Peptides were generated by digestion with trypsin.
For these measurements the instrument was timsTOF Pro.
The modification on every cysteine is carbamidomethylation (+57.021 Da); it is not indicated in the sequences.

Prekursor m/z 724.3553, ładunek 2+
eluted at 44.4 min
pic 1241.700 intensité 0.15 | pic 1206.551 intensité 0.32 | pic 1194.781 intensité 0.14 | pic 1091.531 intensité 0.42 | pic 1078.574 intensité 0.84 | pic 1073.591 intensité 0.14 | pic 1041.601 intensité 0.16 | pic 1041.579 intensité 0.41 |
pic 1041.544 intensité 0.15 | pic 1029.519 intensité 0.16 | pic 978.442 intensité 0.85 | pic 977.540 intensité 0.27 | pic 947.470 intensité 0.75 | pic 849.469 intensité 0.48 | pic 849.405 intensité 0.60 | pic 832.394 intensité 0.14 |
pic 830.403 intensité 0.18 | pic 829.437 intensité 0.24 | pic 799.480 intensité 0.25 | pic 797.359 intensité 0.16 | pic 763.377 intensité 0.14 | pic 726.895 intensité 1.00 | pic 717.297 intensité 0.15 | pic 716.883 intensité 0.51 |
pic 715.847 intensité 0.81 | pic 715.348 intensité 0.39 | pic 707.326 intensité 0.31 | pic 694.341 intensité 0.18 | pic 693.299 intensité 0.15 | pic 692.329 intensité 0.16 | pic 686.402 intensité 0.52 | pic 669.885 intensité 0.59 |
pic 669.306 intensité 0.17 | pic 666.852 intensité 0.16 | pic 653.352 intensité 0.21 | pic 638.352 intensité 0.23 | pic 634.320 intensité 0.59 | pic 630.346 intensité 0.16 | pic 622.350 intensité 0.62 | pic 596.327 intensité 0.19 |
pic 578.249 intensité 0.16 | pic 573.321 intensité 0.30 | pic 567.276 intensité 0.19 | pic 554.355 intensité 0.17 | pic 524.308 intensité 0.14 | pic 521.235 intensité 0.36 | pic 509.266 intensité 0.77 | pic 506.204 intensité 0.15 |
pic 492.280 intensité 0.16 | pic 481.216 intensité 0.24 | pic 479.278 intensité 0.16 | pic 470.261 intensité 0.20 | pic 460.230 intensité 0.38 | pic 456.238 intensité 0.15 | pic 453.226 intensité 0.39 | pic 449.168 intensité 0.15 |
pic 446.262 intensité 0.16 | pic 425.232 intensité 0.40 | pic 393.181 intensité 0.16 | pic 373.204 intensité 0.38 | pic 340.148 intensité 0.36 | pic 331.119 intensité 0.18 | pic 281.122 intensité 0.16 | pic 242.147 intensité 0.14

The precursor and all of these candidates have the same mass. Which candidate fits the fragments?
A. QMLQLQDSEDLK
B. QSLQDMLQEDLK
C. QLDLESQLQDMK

QLDLESQLQDMK (C).

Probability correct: 99%
Peak annotations:
b_2+	242.147
b_3-NH3+	340.148
y_3+	393.181
b_4-NH3+	453.226
b_4+	470.261
y_8-NH3++	481.216
y_4+	521.235
y_5+	634.320
b_6-NH3+	669.306
precursor-H2O++	715.348
precursor-NH3++	715.847
b_7-NH3+	797.359
y_7-NH3+	832.394
y_7+	849.405
y_8+	978.442
y_9+	1091.531
y_10+	1206.551